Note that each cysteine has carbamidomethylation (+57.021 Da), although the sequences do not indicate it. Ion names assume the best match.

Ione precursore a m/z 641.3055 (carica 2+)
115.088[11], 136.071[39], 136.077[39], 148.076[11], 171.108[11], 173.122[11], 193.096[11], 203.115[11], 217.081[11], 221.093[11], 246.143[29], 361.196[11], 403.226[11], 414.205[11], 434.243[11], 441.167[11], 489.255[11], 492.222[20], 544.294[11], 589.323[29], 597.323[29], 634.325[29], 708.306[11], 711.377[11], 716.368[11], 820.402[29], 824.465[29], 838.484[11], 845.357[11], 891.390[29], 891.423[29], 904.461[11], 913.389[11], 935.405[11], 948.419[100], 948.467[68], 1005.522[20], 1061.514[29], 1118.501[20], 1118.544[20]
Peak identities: 136.077 imm(Y); 193.096 a_2; 221.093 b_2; 361.196 y_3; 492.222 y_4; 891.390 y_8; 948.419 y_9; 1061.514 y_10; 1118.544 y_11
Suggested sequence: YGLGADNVMDAR - 90%
Modified residues: none; Molecular formula: C53H84N16O19S; Monoisotopic mass: 1280.5819 Da; Backbone bonds with an ion: 6 of 11; Measured neutral mass: 1280.596 Da

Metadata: The sample derives from Vitis vinifera. Conditions of this sample: material: leaf apoplastic fluid; extract: apoplastic proteins, methanol/ammonium acetate precipitated, in-gel trypsin digest. Digested with trypsin. Spectra from TripleTOF 6600.